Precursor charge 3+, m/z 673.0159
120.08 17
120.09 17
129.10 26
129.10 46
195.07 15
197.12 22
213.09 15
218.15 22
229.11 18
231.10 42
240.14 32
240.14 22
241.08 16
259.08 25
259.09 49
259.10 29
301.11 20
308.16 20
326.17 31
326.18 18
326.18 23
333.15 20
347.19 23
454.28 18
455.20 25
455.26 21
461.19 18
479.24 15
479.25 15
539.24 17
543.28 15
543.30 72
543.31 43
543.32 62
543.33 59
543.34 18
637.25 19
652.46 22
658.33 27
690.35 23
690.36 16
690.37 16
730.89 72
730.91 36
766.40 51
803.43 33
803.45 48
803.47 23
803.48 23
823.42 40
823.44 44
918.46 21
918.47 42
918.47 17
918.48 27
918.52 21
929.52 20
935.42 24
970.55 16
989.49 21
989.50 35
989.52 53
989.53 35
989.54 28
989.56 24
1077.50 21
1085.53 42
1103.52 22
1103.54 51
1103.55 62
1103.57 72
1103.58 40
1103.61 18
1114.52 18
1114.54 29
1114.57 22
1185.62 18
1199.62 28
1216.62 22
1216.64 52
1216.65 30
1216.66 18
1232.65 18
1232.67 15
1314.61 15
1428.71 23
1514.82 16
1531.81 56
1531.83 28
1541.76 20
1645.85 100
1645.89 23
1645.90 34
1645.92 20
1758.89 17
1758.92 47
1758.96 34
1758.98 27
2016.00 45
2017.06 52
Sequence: EELNADLFRGTLDPVEKA
Assignment confidence: 99%
Other candidates: none close
Formula: C88H141N23O31; Calculated mass: 2016.0164 Da; Mass error: +4.7 ppm; Matched intensity: 27%; Bonds covered: 11 of 17; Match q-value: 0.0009; Protein: Heat shock cognate 71 kDa protein (HSPA8, P11142); Position in protein: 303-320; Organism: Homo sapiens; Order taken from the database: D6-L7, G10-L12, P14-V15, K17-A18
Peaks accounted for: [(120.08, "imm(F)"), (218.15, "y2"), (231.10, "a2"), (241.08, "b2-H2O"), (259.09, "b2"), (301.11, "internal NAD"), (326.17, "internal LDP"), (347.19, "y3"), (539.24, "b5-H2O"), (543.30, "y10(2+)"), (543.31, "y5"), (658.33, "y6"), (730.89, "y13(2+)"), (766.40, "y14(2+)"), (823.44, "y15(2+)"), (929.52, "y9"), (1232.67, "y11"), (1514.82, "y14-NH3"), (1531.81, "y14"), (1645.85, "y15"), (1758.92, "y16")]

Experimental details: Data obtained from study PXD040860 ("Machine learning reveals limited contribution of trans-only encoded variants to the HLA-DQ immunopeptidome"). Taxon: Homo sapiens. Protease: none. Analysis was carried out on TripleTOF 5600.